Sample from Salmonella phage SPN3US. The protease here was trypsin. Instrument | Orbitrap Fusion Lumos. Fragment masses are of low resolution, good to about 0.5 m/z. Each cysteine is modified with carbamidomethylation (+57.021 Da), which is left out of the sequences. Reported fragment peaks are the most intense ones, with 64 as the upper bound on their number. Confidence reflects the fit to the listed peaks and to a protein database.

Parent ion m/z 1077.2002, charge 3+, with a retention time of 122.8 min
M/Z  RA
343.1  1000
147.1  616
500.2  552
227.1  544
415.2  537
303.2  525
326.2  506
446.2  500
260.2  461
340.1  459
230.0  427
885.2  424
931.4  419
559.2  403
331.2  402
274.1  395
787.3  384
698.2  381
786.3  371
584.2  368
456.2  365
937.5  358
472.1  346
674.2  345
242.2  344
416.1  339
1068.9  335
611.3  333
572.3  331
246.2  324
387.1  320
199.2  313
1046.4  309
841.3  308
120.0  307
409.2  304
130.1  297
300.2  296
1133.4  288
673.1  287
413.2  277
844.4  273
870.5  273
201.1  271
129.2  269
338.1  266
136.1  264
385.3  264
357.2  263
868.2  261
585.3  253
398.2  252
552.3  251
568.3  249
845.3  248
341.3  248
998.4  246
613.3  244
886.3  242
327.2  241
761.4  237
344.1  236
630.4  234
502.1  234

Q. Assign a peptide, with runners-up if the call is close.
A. {"NDILQMAVLEPELCILDESDSGLDIDALK": "99%"}

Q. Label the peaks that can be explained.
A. 147.1 y1, 260.2 y2, 331.2 y3, 446.2 y4, 559.2 y5, 674.2 y6, 787.3 y7, 844.4 y8, 931.4 y9, 1046.4 y10, 1133.4 y11, 230.0 b2, 343.1 b3, 456.2 b4, 584.2 b5, 786.3 b7, 885.2 b8, 998.4 b9, 870.5 b15(2+), 129.2 y1-H2O, 130.1 y1-NH3, 242.2 y2-H2O, 886.3 b8 iso1